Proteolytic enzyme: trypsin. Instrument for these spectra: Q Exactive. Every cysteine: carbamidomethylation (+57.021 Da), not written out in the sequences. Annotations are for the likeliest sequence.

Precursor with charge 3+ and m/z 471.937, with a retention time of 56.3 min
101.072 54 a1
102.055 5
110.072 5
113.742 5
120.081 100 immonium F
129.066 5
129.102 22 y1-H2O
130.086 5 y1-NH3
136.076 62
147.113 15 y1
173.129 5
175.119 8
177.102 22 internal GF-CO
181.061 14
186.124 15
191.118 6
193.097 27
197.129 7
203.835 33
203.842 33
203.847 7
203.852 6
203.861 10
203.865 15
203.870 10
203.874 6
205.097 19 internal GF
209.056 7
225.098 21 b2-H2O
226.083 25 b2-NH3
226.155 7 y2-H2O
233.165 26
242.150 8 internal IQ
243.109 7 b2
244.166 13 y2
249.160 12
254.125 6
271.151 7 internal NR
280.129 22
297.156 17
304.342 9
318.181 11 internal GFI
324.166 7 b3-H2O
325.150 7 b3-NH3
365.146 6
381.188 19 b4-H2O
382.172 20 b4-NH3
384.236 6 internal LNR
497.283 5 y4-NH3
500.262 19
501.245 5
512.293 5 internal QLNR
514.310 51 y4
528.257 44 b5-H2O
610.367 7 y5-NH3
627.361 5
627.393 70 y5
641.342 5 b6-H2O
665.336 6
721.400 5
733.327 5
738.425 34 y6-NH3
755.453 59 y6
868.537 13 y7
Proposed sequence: QNVGFIQLNRPK (prob. 0.99)
Modifications: none
Monoisotopic mass: 1412.7888 Da
Backbone bonds with an ion: 7 of 11
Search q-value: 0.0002
Observed mass: 1412.789 Da
Stretches of unproven order: Q1-N2, V3-F5, N9-R10